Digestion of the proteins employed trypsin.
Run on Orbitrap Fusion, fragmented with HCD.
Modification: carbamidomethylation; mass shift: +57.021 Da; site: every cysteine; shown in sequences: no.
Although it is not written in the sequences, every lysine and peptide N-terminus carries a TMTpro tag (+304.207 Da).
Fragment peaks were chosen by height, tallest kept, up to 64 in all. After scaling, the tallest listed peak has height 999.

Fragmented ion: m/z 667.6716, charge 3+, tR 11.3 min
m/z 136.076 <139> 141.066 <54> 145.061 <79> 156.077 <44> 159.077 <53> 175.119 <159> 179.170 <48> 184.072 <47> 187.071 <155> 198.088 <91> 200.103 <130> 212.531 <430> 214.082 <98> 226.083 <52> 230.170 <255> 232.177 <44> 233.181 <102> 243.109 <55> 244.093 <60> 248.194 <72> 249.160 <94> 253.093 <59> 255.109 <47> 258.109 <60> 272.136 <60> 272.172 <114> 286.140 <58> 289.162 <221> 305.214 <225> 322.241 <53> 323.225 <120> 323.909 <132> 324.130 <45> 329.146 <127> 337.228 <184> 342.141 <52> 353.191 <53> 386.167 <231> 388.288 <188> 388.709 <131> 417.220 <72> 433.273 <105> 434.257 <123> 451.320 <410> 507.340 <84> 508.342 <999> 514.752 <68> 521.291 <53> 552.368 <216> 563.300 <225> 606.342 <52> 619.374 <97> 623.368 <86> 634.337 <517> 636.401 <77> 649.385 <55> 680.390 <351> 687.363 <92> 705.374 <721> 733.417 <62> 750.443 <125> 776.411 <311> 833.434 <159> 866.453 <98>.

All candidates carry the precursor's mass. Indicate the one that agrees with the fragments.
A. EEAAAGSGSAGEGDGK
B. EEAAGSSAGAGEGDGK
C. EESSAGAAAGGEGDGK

Candidate A, EEAAAGSGSAGEGDGK. Tally of matched b and y ions: 11 for A, 9 for B and 7 for C.

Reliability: very strong, 99%
Assigned peaks:
141.066 → internal SA-H2O
145.061 → internal GS
159.077 → internal SA
187.071 → internal GE
200.103 → internal AAG
226.083 → internal GEG-H2O
244.093 → internal GEG
258.109 → internal AGE
305.214 → cleaved tag
434.257 → b1
451.320 → y1
508.342 → y2
563.300 → b2
606.342 → a3
623.368 → y3
634.337 → b3
680.390 → y4
687.363 → b4-H2O
705.374 → b4
776.411 → b5
833.434 → b6
866.453 → y6